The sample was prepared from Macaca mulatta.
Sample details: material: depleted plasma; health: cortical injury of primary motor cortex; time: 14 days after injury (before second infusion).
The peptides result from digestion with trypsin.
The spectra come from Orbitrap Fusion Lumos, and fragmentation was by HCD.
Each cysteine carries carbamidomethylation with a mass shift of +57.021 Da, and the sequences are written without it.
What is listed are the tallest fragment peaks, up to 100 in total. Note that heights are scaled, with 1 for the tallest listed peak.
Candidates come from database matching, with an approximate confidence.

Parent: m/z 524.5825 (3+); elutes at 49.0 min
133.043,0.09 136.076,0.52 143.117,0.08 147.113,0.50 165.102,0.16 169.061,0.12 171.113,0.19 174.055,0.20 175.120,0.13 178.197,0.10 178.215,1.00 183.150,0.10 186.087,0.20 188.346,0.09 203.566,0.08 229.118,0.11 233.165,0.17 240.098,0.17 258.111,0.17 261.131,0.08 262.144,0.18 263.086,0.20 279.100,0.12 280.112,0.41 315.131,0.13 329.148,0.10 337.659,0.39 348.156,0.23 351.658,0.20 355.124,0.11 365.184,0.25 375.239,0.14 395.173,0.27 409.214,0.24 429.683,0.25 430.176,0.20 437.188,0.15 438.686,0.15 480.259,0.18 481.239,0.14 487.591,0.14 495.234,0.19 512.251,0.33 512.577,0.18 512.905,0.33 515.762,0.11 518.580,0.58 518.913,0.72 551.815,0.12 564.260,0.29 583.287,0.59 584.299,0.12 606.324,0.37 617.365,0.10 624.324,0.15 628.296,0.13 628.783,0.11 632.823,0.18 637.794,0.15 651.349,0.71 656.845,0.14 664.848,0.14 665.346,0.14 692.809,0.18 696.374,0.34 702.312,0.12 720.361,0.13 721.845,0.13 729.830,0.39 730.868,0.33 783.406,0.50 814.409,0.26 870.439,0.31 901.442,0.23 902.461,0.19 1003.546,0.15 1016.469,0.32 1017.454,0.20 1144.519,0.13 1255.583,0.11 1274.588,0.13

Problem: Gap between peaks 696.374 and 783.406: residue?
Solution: Subtraction gives 87.032, which matches the residue mass of serine (S) (87.032).

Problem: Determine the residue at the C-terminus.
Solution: It is lysine (K).

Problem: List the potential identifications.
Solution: CFKEHSSLAFW(diox)K (fairly confident, 90%)

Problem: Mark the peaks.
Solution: 147.113 = y(1), 365.184 = y(2), 512.251 = y(3), 583.287 = y(4), 696.374 = y(5), 783.406 = y(6), 870.439 = y(7), 632.823 = y(10)(2+), 702.312 = b(5), 351.658 = b(5)(2+), 395.173 = b(6)(2+), 438.686 = b(7)(2+), 495.234 = b(8)(2+), 348.156 = y(2)-NH3, 429.683 = b(7)-H2O(2+), 430.176 = b(7)-NH3(2+), 133.043 = a(1), 280.112 = a(2), 518.580 = p-H2O(3+), 518.913 = p-NH3(3+)